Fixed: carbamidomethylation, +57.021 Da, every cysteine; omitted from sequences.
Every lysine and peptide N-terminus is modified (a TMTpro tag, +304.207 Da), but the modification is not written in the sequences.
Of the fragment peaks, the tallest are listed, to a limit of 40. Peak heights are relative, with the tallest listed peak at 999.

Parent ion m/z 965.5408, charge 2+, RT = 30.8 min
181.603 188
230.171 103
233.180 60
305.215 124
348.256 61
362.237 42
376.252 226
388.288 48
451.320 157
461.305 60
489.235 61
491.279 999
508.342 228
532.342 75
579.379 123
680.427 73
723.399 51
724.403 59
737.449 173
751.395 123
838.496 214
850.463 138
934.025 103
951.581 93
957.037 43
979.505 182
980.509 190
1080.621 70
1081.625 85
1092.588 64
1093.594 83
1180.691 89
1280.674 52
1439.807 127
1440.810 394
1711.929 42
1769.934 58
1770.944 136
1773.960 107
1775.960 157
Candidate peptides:
#1 ADPYVEITGTAGK 0.99
PTMs: only the fixed ones
Chemical formula: C74[13C]14H142N16[15N]4O27
Calculated monoisotopic mass: 1929.0704 Da
Matched intensity: 68%
Backbone bonds with an ion: 11 of 12
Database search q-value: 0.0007
Source protein: Deoxynucleoside triphosphate triphosphohydrolase SAMHD1 (Samhd1, Q60710)
Protein's organism: Mus musculus
Order taken from the database: P3-Y4
Fragment assignments: cleaved tag (305.215); a1 (348.256); b1 (376.252); y1 (451.320); internal PYVE (489.235); b2 (491.279); y2 (508.342); y3 (579.379); y4 (680.427); a4 (723.399); y5 (737.449); b4 (751.395); y6 (838.496); b5 (850.463); y7 (951.581); p-NH3²⁺ (957.037); b6 (979.505); b6 iso1 (980.509); y8 (1080.621); y8 iso1 (1081.625); b7 (1092.588); b7 iso1 (1093.594); y11 (1439.807)

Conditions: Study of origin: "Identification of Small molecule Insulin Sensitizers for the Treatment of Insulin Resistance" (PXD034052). Sample source (organism): Mus musculus. Conditions of this sample: multiplex: pooled TMTpro-16plex channels of mixed experimental conditions. Enzyme used for proteolysis: trypsin. Precursors were fragmented using HCD; instrument: Orbitrap Eclipse.